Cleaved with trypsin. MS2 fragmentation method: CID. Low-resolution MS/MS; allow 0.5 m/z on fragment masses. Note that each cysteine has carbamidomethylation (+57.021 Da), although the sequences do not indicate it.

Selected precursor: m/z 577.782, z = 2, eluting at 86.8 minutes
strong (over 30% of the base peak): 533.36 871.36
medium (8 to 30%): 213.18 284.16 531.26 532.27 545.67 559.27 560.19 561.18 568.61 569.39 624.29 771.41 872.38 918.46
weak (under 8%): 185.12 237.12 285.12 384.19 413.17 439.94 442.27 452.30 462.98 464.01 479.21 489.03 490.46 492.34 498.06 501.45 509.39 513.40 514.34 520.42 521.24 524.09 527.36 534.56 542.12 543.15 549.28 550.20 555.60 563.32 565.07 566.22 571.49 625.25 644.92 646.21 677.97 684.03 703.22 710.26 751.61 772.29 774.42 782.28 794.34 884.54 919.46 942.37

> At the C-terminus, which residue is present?
Alanine, A.

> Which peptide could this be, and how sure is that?
LVAPAGDFFM[Oxidation]A (99%)

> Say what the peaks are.
- y8, 871.36
- b7, 624.29
- precursor-18^2, 568.61
- b3, 284.16
- y8 13C, 872.38
- y4, 531.26
- b9, 918.46
- b2, 213.18
- b8, 771.41
- y4 13C, 532.27
- b9 13C, 919.46
- y3, 384.19
- y6, 703.22
- b5, 452.30
- b6, 509.39
- b7 13C, 625.25
- y5, 646.21
- a2, 185.12
- y2, 237.12
- b8 13C, 772.29
- y9, 942.37

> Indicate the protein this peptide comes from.
Flavohemoprotein (hmp, Q7ABK6), residues 245 to 255.

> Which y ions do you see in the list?
y2, y3, y4, y5, y6, y8 and y9.

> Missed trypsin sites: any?
Count: 0.

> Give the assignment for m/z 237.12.
Ion y2 is the peak at m/z 237.12: the last 2 residues (MA), charge 1+.